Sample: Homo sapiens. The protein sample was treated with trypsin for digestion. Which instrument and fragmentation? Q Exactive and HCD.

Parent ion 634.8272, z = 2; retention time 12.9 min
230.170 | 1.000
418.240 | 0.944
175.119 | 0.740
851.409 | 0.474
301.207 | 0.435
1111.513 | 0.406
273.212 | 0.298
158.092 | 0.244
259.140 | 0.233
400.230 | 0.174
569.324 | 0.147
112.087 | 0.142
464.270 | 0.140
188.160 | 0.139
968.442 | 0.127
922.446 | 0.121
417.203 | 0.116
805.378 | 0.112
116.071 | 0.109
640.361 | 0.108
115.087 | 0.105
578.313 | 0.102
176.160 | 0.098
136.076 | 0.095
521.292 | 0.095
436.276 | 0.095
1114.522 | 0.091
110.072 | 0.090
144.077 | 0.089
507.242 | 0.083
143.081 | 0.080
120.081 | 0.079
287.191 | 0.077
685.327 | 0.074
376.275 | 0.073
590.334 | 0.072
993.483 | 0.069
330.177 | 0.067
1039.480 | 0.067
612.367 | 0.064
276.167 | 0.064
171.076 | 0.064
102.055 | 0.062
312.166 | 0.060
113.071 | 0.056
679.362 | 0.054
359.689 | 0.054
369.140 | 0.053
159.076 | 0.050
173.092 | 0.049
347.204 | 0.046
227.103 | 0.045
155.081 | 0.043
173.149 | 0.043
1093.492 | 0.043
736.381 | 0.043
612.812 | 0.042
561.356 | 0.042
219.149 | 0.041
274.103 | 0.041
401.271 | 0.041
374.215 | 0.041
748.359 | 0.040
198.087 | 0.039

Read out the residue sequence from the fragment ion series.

The uncharged mass of the precursor at m/z 634.8272 (2+) is 1267.640 Da.

The y ions, taken from the C-terminus, build up from water plus a proton (19.018):
y1 175.119: +156.101 = R
y2 276.167: +101.048 = T
y3 347.204: +71.037 = A
y4 418.240: +71.036 = A
y(n) 748.359: +330.119 = unidentified residues
y(n) 805.378: +57.019 = G
y(n) 968.442: +163.064 = Y
The gap from the last y ion to the whole peptide (MH+) is 300.21, which corresponds to A with the terminal +229.16

b series, read from the N-terminus, starting from a proton (1.007):
b1 301.207: +300.200 = A with the terminal +229.16
b2 464.270: +163.063 = Y
b3 521.292: +57.022 = G
b4 578.313: +57.021 = G
b5 679.362: +101.049 = T
b6 736.381: +57.019 = G
b7 851.409: +115.028 = D
b8 922.446: +71.037 = A
b9 993.483: +71.037 = A
Last b ion to whole peptide (MH+, less water): 257.15 = possibly R + T

Matched peptide: (+229.16)-AYGGTGDAATR. Calculated mass: 1267.636 Da.

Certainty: 99%
Fragment ions:
* 175.119 = y1
* 276.167 = y2
* 347.204 = y3
* 418.240 = y4
* 748.359 = y8
* 805.378 = y9
* 968.442 = y10
* 301.207 = b1
* 464.270 = b2
* 521.292 = b3
* 578.313 = b4
* 679.362 = b5
* 736.381 = b6
* 851.409 = b7
* 922.446 = b8
* 993.483 = b9
* 158.092 = y1-NH3
* 259.140 = y2-NH3
* 330.177 = y3-NH3
* 400.230 = y4-H2O
* 273.212 = a1
* 436.276 = a2
* 115.087 = internal-AA-CO
* 143.081 = internal-AA
* 155.081 = internal-AT-H2O
* 159.076 = internal-GT
* 173.092 = internal-AT
* 274.103 = internal-TGD
* 112.087 = Imm-R-NH3
* 136.076 = Imm-Y
* 230.170 = whole tag